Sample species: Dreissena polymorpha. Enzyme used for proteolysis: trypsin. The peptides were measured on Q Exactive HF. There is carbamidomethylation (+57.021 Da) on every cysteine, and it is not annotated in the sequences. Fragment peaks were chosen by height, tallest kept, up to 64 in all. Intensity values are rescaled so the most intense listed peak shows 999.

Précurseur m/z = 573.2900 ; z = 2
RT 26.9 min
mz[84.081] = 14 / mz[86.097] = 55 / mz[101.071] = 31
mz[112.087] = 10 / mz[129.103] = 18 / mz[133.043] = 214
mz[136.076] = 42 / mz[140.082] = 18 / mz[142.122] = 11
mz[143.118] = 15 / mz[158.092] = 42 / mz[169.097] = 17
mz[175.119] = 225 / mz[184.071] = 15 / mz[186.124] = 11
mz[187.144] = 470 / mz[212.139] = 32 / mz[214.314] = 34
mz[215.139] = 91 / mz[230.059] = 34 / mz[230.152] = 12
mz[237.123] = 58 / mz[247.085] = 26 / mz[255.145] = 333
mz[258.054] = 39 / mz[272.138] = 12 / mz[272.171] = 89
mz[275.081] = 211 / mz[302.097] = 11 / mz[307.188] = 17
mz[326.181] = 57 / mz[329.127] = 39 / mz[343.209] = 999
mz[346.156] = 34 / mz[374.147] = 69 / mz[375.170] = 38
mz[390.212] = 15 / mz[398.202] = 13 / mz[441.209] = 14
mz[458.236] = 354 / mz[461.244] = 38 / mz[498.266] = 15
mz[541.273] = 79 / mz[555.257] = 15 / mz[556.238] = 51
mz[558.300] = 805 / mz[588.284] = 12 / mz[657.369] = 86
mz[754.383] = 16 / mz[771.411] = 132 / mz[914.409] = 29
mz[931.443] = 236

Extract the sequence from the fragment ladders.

A neutral mass of 1144.565 Da follows from the precursor at m/z 573.2900 with charge 2+.

y series, read from the C-terminus, starting from water plus a proton (19.018):
y1 175.119: +156.101 = R
y3 390.212: +215.093 = maybe N + T, or Q + S; order not shown
y4 461.244: +71.032 = A
y5 558.300: +97.056 = P
y6 657.369: +99.069 = V
y7 771.411: +114.042 = N
y8 931.443: +160.032 = C(+57.02)
Gap between the last y ion and the whole peptide (MH+): 214.13 = maybe L/I + T; order not shown

b series | from N-terminus | start H+ (1.007):
b2 215.139: +214.132 = maybe L/I + T; order not shown
b3 375.170: +160.031 = C(+57.02)
b5 588.284: +213.114 = maybe G + R, or N + V; order not shown

So far the sequence reads <214.132>CNVPA<215.093>R, with masses in place of the unread parts.

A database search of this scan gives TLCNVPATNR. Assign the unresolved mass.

214.132 Da is TL, whose residues add up to 214.132.
215.093 Da is TN, whose residues add up to 215.091.
Calculated mass 1144.566 Da; observed 1144.565 Da.

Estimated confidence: firm
Fragment assignments:
175.119 → y1
390.212 → y3
461.244 → y4
558.300 → y5
657.369 → y6
771.411 → y7
931.443 → y8
215.139 → b2
375.170 → b3
588.284 → b5
158.092 → y1-NH3
272.138 → y2-NH3
541.273 → y5-NH3
754.383 → y7-NH3
914.409 → y8-NH3
187.144 → a2
169.097 → internal PA
247.085 → internal CN-CO
275.081 → internal CN
374.147 → internal CNV
86.097 → immonium L/I
112.087 → immonium R-NH3
133.043 → immonium C(cam)